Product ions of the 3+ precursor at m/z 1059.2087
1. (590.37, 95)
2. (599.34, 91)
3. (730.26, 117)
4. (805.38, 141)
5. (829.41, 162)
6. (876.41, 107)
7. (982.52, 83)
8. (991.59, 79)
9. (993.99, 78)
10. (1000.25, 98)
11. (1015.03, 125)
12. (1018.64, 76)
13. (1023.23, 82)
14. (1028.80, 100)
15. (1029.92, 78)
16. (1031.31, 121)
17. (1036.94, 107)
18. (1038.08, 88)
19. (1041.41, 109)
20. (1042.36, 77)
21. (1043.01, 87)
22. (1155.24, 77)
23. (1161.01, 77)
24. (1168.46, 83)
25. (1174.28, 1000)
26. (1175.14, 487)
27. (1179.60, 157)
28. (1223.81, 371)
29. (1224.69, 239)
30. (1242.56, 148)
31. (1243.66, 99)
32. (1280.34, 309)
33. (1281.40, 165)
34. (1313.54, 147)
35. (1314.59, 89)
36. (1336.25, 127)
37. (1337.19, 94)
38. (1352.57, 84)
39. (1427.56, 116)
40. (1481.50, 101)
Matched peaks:
590.37,y11++
599.34,b6-H2O
730.26,b7
829.41,b8
1174.28,y22++
1179.60,y11
1223.81,y23++
1280.34,y24++
Sequence: SSEEALIVPPDAVAVDC[+57.0215]KDPGDVVPVGQRR
Confidence in the match: low, 60%
Close rivals: another sequence or form, low, 40%

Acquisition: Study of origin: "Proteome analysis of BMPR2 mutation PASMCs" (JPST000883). Organism of origin: Mus musculus. Recorded for this sample: material: pulmonary artery smooth muscle cells; genotype: BMPR2 mutant, PERK conditional knockout; treatment: hypoxia. Peptides were generated by digestion with trypsin. Instrument used: Orbitrap Fusion ETD. The fragment scans are low resolution (about ±0.5 m/z).